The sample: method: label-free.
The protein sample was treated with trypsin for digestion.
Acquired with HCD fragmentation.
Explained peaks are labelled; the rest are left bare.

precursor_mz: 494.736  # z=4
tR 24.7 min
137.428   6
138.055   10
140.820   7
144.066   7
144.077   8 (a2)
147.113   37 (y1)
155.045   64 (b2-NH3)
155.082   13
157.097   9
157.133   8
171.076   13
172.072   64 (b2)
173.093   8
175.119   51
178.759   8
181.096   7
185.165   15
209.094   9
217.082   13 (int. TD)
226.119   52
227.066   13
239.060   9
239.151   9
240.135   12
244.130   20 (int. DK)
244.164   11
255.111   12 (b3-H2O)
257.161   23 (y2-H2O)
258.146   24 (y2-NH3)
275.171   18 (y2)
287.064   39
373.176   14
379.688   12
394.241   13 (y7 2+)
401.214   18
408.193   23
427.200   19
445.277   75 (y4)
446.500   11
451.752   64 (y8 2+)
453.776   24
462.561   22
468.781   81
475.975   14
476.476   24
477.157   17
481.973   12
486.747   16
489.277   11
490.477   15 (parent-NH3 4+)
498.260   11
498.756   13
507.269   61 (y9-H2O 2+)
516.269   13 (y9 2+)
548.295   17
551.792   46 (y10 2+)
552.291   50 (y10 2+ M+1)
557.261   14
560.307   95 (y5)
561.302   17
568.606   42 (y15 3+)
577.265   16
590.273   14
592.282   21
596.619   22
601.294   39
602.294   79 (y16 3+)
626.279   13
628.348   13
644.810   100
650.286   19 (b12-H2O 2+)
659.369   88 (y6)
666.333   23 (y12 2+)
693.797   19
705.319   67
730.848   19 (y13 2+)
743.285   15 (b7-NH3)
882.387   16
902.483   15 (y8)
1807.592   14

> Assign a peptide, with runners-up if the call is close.
GNTDKEDNAEDKVDGLQK 99%

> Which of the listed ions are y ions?
y1, y2, y4, y5, y6, y7, y8, y9, y10, y12, y13, y15 and y16.

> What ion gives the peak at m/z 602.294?
The ion y16 3+ accounts for m/z 602.294: the last 16 residues (TDKEDNAEDKVDGLQK), charge 3+.

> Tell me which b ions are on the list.
b2.

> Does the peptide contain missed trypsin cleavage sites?
The missed-cleavage count is 2, with no cut after K5 and K12.